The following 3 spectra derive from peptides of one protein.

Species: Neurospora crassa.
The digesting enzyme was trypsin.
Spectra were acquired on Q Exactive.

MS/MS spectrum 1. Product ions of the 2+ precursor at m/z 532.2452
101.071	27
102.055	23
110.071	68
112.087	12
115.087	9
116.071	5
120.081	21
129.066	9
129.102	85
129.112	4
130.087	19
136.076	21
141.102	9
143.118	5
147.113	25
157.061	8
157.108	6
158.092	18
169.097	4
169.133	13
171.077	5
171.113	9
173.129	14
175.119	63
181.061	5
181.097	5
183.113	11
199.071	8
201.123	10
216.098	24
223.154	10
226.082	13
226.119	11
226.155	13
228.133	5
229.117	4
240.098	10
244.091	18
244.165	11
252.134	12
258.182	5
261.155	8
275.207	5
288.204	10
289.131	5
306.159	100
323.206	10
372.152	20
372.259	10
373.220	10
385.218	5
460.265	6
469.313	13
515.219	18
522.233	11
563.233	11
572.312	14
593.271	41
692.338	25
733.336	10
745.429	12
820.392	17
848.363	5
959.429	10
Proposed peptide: NEQVATDMR (prob. 0.99)
Annotated peaks:
101.071	27	Q immonium
102.055	23	E immonium
110.071	68	?
112.087	12	R-NH3 immonium
115.087	9	?
116.071	5	?
120.081	21	?
129.066	9	?
129.102	85	?
129.112	4	R immonium
130.087	19	?
136.076	21	?
141.102	9	?
143.118	5	?
147.113	25	?
157.061	8	?
157.108	6	y1-H2O
158.092	18	y1-NH3
169.097	4	?
169.133	13	?
171.077	5	?
171.113	9	?
173.129	14	?
175.119	63	y1
181.061	5	?
181.097	5	?
183.113	11	?
199.071	8	?
201.123	10	?
216.098	24	a2
223.154	10	?
226.082	13	b2-H2O
226.119	11	?
226.155	13	?
228.133	5	?
229.117	4	?
240.098	10	?
244.091	18	b2
244.165	11	?
252.134	12	?
258.182	5	?
261.155	8	?
275.207	5	?
288.204	10	?
289.131	5	y2-NH3
306.159	100	y2
323.206	10	?
372.152	20	b3
372.259	10	?
373.220	10	?
385.218	5	?
460.265	6	?
469.313	13	?
515.219	18	?
522.233	11	y4
563.233	11	?
572.312	14	?
593.271	41	y5
692.338	25	y6
733.336	10	?
745.429	12	?
820.392	17	y7
848.363	5	?
959.429	10	?

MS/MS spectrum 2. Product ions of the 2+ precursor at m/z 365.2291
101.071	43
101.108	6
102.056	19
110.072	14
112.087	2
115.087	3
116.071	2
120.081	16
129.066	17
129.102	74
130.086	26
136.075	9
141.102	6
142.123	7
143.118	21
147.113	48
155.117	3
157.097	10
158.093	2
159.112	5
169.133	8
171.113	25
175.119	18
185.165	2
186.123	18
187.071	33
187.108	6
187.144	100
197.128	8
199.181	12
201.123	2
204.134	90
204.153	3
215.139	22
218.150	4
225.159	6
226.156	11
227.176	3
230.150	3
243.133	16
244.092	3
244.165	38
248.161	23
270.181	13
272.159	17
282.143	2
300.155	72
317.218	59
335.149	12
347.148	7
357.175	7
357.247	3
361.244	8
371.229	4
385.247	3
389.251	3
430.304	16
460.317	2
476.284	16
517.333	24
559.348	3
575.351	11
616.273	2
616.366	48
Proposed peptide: LGEIIGK (prob. 0.99)
Annotated peaks:
101.071	43	?
101.108	6	K immonium
102.056	19	E immonium
110.072	14	?
112.087	2	?
115.087	3	?
116.071	2	?
120.081	16	?
129.066	17	?
129.102	74	y1-H2O
130.086	26	y1-NH3
136.075	9	?
141.102	6	?
142.123	7	?
143.118	21	a2
147.113	48	y1
155.117	3	?
157.097	10	?
158.093	2	?
159.112	5	?
169.133	8	?
171.113	25	b2
175.119	18	?
185.165	2	?
186.123	18	y2-H2O
187.071	33	?
187.108	6	y2-NH3
187.144	100	?
197.128	8	?
199.181	12	?
201.123	2	?
204.134	90	y2
204.153	3	?
215.139	22	?
218.150	4	?
225.159	6	?
226.156	11	?
227.176	3	?
230.150	3	?
243.133	16	?
244.092	3	?
244.165	38	?
248.161	23	?
270.181	13	?
272.159	17	a3
282.143	2	b3-H2O
300.155	72	b3
317.218	59	y3
335.149	12	?
347.148	7	?
357.175	7	?
357.247	3	?
361.244	8	?
371.229	4	?
385.247	3	?
389.251	3	?
430.304	16	y4
460.317	2	?
476.284	16	?
517.333	24	?
559.348	3	y5
575.351	11	?
616.273	2	?
616.366	48	y6

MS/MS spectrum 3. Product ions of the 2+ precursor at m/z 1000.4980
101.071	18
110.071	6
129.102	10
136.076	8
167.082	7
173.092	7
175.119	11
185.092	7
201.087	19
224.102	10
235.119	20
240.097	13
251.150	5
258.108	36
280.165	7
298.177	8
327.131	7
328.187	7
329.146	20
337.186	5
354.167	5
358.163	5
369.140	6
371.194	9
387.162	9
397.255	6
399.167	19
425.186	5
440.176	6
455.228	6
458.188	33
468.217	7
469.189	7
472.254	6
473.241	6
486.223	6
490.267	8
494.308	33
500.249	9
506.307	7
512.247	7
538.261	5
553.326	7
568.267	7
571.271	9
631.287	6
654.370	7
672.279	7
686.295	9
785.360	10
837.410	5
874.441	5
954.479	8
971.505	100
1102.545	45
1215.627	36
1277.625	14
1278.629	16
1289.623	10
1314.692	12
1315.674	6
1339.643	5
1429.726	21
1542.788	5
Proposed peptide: AEQEIDVIMPGYTHLQR (prob. 0.99)
Annotated peaks:
101.071	18	Q immonium
110.071	6	H immonium
129.102	10	?
136.076	8	Y immonium
167.082	7	?
173.092	7	a2
175.119	11	y1
185.092	7	?
201.087	19	b2
224.102	10	?
235.119	20	?
240.097	13	int EQ-H2O
251.150	5	int HL
258.108	36	int EQ
280.165	7	?
298.177	8	?
327.131	7	?
328.187	7	int IDV
329.146	20	b3
337.186	5	?
354.167	5	?
358.163	5	int EID
369.140	6	?
371.194	9	int QEI
387.162	9	?
397.255	6	?
399.167	19	?
425.186	5	?
440.176	6	b4-H2O
455.228	6	?
458.188	33	b4
468.217	7	?
469.189	7	?
472.254	6	?
473.241	6	?
486.223	6	?
490.267	8	?
494.308	33	?
500.249	9	?
506.307	7	?
512.247	7	?
538.261	5	?
553.326	7	y4
568.267	7	?
571.271	9	b5
631.287	6	?
654.370	7	y5
672.279	7	?
686.295	9	b6
785.360	10	b7
837.410	5	?
874.441	5	y7
954.479	8	y8-NH3
971.505	100	y8
1102.545	45	y9
1215.627	36	y10
1277.625	14	?
1278.629	16	?
1289.623	10	?
1314.692	12	y11
1315.674	6	?
1339.643	5	?
1429.726	21	y12
1542.788	5	?

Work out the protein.
argininosuccinate lyase (arg-10, Q7S4I8).

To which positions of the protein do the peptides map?
LGEIIGK (101-107), NEQVATDMR (120-128), AEQEIDVIMPGYTHLQR (153-169).

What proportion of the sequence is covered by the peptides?
7% of the sequence (33 out of 466 residues).